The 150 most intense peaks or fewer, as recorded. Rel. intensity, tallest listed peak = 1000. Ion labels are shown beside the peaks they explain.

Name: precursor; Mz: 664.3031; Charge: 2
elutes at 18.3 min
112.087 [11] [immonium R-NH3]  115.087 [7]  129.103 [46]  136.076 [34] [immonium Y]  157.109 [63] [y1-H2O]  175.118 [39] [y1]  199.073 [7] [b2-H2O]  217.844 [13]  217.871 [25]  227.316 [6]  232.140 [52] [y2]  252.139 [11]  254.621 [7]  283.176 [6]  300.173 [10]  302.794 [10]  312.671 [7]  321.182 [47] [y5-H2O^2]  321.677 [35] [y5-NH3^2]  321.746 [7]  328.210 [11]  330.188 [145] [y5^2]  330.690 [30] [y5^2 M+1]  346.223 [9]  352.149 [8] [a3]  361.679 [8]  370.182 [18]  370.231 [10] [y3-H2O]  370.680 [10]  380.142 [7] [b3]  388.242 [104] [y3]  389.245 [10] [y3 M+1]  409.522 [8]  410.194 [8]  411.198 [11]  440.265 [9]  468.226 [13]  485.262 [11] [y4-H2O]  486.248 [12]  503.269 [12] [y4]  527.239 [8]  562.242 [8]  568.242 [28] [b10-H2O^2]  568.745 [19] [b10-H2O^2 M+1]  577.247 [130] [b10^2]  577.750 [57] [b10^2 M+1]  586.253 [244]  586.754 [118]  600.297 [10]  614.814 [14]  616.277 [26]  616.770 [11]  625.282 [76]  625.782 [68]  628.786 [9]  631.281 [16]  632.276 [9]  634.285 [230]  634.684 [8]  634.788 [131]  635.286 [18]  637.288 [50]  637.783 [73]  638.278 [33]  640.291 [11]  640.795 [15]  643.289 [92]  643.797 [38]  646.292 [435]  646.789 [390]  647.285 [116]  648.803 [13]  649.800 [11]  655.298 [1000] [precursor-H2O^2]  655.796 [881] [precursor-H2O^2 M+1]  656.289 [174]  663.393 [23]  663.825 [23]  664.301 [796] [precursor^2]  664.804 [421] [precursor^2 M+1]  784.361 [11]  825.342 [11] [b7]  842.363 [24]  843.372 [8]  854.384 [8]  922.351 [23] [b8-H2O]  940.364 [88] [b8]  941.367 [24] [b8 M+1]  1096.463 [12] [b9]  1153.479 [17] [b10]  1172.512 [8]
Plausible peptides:
1. (ac)-SSYSSDRDRGR, probability 0.99
Calculated mass: 1326.5913 Da
Precursor mass error: +0.3 ppm
Intensity explained: 59%
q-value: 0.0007
Order not shown by the fragments: S1-Y3, S4-D6

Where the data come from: Sample origin: Mus musculus. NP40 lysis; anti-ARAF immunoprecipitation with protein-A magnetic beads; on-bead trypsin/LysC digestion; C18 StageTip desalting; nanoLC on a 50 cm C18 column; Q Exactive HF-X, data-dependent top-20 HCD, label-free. Experimental condition: strain: NRAS-mutated mouse melanoma cells; material: cultured melanoma cells; medium: HAM F-12 with 10% fetal bovine serum; extract: anti-ARAF immunoprecipitation, on-bead tryptic digest. Proteolysis: trypsin. Spectra were recorded on Q Exactive HF-X using HCD fragmentation.